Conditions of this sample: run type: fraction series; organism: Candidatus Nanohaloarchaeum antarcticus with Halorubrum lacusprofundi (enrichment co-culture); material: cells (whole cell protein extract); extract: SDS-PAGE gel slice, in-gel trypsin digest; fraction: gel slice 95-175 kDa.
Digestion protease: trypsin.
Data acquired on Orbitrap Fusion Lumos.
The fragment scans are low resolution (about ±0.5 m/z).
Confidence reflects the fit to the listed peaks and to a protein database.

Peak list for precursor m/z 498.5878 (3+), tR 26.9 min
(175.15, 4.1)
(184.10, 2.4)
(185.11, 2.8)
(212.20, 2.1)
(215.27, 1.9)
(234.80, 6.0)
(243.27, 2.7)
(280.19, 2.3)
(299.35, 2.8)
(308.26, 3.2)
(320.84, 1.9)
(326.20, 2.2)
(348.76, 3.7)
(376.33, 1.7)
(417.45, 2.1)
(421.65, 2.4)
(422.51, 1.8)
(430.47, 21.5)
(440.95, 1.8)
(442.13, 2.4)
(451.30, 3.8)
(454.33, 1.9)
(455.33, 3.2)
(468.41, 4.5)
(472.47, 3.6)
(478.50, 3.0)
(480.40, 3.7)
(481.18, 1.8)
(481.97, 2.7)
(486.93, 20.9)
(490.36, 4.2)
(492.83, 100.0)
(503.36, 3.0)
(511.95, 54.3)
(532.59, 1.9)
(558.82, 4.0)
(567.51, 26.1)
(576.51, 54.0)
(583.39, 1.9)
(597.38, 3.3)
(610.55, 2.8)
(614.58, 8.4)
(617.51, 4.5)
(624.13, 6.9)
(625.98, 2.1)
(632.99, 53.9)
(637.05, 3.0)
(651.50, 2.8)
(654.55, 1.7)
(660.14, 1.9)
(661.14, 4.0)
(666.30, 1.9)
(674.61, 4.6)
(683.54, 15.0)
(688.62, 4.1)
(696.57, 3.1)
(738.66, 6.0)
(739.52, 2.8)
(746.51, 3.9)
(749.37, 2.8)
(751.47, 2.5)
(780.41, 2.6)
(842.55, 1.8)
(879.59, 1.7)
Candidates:
- QTLEYYVEHRR, probability 99%
Mods: none; Elemental formula: C66H100N20O20; Cleavages seen: 9 of 10; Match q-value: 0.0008; Measured neutral mass: 1492.742 Da; Order taken from the database: H9-R10
Fragment annotation: 175.15 [y_1] | 212.20 [b_2-18] | 348.76 [y_5^2] | 430.47 [y_6^2] | 455.33 [b_4-17] | 468.41 [y_3] | 472.47 [b_4] | 492.83 [precursor-18^3] | 511.95 [y_7^2] | 567.51 [y_8-18^2] | 576.51 [y_8^2] | 597.38 [y_4] | 632.99 [y_9^2] | 683.54 [y_10^2] | 696.57 [y_5]